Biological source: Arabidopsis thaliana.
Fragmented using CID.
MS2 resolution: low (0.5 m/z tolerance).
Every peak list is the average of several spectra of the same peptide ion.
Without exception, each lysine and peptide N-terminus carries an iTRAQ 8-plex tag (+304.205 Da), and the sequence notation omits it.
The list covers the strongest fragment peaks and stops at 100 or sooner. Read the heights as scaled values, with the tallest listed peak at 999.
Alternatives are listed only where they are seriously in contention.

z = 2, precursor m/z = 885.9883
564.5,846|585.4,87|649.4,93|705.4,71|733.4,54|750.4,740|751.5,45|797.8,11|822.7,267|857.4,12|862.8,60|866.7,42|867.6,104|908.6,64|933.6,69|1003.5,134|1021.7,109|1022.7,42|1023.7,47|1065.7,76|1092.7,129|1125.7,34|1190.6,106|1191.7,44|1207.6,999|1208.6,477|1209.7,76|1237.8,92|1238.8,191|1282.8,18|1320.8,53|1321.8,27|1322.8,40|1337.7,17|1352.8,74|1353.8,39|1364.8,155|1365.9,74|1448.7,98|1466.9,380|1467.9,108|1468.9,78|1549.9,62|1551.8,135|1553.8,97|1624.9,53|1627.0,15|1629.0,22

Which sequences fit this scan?
NDTDLSAADLK
Certainty: almost certain, 99%

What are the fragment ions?
y2	564.5
y6	908.6
y7	1021.7
y9	1237.8
y10	1352.8
b4	750.4
b8	1092.7
b9	1207.6
b10	1320.8
b4-NH3	733.4
b6-NH3	933.6
b7-H2O	1003.5
b9-NH3	1190.6
b4 isotope	751.5
y7 isotope	1022.7
b9-NH3 isotope	1191.7
b9 isotope	1208.6
b10 isotope	1321.8
y10 isotope	1353.8